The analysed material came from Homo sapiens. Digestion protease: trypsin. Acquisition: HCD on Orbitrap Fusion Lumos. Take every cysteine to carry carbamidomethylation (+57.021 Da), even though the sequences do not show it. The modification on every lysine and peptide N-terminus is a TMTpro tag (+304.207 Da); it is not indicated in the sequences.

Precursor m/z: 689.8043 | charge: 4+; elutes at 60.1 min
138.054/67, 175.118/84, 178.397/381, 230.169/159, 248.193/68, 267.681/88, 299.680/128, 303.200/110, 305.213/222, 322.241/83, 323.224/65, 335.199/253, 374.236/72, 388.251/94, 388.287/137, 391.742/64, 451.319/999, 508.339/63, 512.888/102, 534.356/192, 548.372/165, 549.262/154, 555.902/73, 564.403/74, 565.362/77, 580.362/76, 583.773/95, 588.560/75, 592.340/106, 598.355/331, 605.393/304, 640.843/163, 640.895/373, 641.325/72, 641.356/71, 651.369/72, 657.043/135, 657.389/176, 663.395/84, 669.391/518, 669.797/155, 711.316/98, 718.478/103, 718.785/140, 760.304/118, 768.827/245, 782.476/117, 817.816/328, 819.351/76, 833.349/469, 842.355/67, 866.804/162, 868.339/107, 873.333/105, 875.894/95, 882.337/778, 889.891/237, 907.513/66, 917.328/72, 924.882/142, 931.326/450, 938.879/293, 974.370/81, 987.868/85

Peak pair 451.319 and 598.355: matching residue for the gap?
Observed 147.036, residue mass 147.035, matched to methionine (M) with oxidation.

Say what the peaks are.
267.681 (y2-CH4SO++), 299.680 (y2++), 303.200 (y3-CH4SO++), 305.213 (intact tag), 335.199 (y3++), 391.742 (y4++), 451.319 (y1), 534.356 (y2-CH4SO), 549.262 (b6++), 583.773 (b7-H3PO4++), 598.355 (y2), 605.393 (y3-CH4SO), 669.391 (y3), 669.797 (b9-H3PO4++), 718.478 (y4-CH4SO), 718.785 (b9++), 760.304 (b10-H3PO4++), 782.476 (y4), 817.816 (b11-H3PO4++), 866.804 (b11++), 882.337 (b12-H3PO4++), 931.326 (b12++), 938.879 (b13-H3PO4++), 987.868 (b13++)

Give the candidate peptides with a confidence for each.
NDREYDS(+79.97)GDT(+79.97)DEIIAM(+15.99)K (secure)